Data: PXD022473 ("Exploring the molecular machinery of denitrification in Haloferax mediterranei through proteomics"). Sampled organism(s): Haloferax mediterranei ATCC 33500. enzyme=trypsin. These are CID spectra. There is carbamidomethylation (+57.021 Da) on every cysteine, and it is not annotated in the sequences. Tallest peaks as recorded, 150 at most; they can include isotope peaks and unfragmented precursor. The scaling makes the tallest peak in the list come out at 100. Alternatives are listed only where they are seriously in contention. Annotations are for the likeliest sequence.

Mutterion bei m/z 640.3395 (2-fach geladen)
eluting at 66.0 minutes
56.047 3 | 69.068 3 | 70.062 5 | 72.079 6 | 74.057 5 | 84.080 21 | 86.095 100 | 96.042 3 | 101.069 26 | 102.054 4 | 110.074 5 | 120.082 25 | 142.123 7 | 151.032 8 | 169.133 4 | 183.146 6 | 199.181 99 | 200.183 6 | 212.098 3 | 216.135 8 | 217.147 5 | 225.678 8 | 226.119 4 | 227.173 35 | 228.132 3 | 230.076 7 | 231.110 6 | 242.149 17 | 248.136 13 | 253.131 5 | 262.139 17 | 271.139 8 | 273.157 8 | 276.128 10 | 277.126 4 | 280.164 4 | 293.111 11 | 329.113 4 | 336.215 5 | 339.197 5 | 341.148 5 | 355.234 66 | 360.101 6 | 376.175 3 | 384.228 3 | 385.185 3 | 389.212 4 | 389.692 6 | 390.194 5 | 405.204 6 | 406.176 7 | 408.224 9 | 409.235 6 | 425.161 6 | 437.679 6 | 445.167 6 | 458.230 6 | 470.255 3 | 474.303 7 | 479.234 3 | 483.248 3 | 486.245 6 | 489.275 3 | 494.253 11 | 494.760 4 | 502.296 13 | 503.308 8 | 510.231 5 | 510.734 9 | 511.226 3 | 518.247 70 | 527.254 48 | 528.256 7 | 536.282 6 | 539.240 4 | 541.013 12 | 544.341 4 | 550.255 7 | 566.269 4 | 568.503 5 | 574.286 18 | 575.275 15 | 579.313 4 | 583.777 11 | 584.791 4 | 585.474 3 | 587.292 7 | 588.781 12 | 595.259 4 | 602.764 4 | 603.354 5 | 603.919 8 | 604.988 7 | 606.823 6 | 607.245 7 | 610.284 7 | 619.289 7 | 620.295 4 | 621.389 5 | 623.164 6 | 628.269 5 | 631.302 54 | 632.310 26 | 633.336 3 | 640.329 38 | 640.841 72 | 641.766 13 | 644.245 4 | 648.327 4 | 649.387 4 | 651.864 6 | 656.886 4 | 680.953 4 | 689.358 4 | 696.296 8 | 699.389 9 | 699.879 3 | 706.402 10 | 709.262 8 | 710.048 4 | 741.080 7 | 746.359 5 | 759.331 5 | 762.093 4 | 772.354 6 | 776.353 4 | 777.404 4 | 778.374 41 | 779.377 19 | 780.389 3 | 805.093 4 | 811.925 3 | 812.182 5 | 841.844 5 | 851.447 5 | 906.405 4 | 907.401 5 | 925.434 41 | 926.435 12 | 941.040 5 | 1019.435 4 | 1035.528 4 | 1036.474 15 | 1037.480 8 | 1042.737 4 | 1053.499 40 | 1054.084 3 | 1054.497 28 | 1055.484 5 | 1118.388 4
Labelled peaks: y2+ (262.139), y5+ (574.286), y6+ (631.302), y7+ (778.374), y7++ (389.692), y8+ (925.434), y9+ (1053.499), y9++ (527.254), b2+ (227.173), b3+ (355.234), b4+ (502.296), b6+ (706.402), y9-NH3+ (1036.474), y9-H2O++ (518.247), y10-NH3++ (575.275), b6-NH3+ (689.358), a2+ (199.181), int ND (230.076), int IQ (242.149), P immonium (70.062), K-NH3 immonium (84.080), L/I immonium (86.095), Q immonium (101.069), F immonium (120.082), a2+ 13C (200.183), y7++ 13C (390.194), y6+ 13C (632.310), y7+ 13C (779.377), y8+ 13C (926.435), y9-NH3+ 13C (1037.480), y9+ 13C (1054.497)
Proposed peptides:
- IIQFFGPTNDK, probability 99%
Modified residues: none
Intensity explained: 54%
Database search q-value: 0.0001
Organism: Haloferax mediterranei
Residues the ladder does not order: P7-N9, D10-K11